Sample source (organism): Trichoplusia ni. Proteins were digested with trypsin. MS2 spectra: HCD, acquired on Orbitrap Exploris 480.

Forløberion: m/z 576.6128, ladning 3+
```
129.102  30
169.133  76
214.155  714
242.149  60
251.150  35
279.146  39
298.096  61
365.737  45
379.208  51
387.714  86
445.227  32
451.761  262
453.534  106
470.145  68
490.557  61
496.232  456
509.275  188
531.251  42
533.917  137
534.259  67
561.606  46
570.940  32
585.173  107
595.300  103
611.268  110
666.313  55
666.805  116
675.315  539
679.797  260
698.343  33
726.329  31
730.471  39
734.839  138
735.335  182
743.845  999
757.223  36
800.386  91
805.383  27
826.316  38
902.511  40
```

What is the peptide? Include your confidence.
(+57.02)-AIHC(+57.02)GDDGDRGRITK
Certainty: very likely, 85%

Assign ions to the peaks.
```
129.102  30 [y1-H2O]
169.133  76 [?]
214.155  714 [a2]
242.149  60 [b2]
251.150  35 [int. IH]
279.146  39 [?]
298.096  61 [int. HC(+57.02)]
365.737  45 [y6(2+)]
379.208  51 [b3]
387.714  86 [?]
445.227  32 [?]
451.761  262 [y8(2+)]
453.534  106 [?]
470.145  68 [int. HC(+57.02)GD]
490.557  61 [?]
496.232  456 [y13(3+)]
509.275  188 [y9(2+)]
531.251  42 [?]
533.917  137 [?]
534.259  67 [?]
561.606  46 [?]
570.940  32 [precursor-NH3(3+)]
585.173  107 [?]
595.300  103 [y11(2+)]
611.268  110 [?]
666.313  55 [y12-H2O(2+)]
666.805  116 [y12-NH3(2+)]
675.315  539 [y12(2+)]
679.797  260 [?]
698.343  33 [?]
726.329  31 [?]
730.471  39 [y6]
734.839  138 [y13-H2O(2+)]
735.335  182 [y13-NH3(2+)]
743.845  999 [y13(2+)]
757.223  36 [?]
800.386  91 [y14(2+)]
805.383  27 [?]
826.316  38 [b7]
902.511  40 [y8]
```